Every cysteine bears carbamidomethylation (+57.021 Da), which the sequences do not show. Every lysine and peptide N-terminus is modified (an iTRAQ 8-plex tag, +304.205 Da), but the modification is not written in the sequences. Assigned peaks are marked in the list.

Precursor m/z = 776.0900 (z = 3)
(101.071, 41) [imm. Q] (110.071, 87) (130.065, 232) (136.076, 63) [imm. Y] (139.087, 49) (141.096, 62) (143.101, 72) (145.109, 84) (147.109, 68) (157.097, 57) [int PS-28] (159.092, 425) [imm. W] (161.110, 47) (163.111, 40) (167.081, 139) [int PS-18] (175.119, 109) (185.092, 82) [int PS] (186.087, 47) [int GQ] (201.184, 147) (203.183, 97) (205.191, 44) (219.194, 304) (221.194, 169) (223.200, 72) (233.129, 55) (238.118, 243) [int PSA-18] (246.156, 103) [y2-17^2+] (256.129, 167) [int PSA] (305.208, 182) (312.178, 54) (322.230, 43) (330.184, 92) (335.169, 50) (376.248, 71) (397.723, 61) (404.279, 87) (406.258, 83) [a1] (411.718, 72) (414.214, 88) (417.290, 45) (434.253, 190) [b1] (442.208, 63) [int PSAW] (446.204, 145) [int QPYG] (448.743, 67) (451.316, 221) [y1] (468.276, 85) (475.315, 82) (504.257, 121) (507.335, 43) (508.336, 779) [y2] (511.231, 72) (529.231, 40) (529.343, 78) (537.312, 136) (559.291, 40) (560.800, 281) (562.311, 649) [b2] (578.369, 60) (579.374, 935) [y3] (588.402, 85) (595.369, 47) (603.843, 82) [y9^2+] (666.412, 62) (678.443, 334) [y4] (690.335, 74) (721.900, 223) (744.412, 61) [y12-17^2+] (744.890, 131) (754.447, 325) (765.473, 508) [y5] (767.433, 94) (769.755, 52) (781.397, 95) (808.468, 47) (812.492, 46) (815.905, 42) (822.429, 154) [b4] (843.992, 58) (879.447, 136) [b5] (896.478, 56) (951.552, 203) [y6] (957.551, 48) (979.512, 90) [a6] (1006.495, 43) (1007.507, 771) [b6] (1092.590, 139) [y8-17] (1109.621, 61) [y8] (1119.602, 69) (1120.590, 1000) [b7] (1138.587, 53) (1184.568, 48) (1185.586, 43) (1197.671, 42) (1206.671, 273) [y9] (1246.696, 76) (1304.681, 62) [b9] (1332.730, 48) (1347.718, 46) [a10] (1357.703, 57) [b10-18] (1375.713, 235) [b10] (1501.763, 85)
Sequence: EQPYGQLPSAWSVAGK
Confidence: very strong, 99%
Chemical formula: C92[13C]14H164N26[15N]2O30 | Calculated monoisotopic mass: 2325.2579 Da | Intensity explained: 60% | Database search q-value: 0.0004 | Protein: SET domain-containing protein (PTTT1_LOCUS2480, A0A8J9RY90) | Residues: 179-194 | Order not shown by the fragments: P3-Y4

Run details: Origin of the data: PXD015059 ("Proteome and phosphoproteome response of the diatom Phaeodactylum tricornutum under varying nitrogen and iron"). The origin of the sample is Phaeodactylum tricornutum. Sample conditions: material: cells. Digestion: trypsin. The measurements were made on LTQ Orbitrap Velos.